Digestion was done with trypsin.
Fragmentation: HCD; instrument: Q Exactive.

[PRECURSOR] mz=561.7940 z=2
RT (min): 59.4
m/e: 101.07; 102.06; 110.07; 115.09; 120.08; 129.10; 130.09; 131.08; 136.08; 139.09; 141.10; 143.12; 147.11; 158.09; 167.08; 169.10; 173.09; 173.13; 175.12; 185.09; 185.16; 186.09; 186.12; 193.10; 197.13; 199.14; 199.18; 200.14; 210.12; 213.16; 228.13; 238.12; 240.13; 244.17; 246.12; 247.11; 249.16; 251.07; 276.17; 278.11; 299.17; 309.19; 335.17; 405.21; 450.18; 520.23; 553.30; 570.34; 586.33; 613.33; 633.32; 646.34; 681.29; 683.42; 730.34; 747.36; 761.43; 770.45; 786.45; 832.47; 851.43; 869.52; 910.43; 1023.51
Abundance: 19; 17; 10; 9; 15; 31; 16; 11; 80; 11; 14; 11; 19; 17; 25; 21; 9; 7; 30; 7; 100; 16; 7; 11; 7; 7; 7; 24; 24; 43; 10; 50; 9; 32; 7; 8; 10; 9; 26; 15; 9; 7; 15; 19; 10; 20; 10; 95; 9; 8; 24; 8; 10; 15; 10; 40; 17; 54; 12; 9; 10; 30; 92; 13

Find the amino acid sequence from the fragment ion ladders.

Precursor (2+) at m/z 561.7940: neutral mass 1121.573 Da.

y ladder, starting at 19.018 for water plus a proton, read from the C-terminus:
y1 175.12: +156.10 = R
y2 276.17: +101.05 = T
y3 405.21: +129.04 = E
y4 520.23: +115.02 = D
y5 633.32: +113.09 = L/I
y6 747.36: +114.04 = N
y7 910.43: +163.07 = Y
y8 1023.51: +113.08 = L/I
Remainder from the last y ion to MH+: 99.07 = V

The peptide assignment is VLYNLDETR, for which the calculated mass is 1121.572 Da. Note that the steps do not separate L from I.

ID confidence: almost certain, 99%
Fragment ions: 102.06 [imm(E)]; 136.08 [imm(Y)]; 158.09 [y1-NH3]; 175.12 [y1]; 185.16 [a2]; 213.16 [b2]; 276.17 [y2]; 405.21 [y3]; 520.23 [y4]; 633.32 [y5]; 730.34 [y6-NH3]; 747.36 [y6]; 910.43 [y7]; 1023.51 [y8]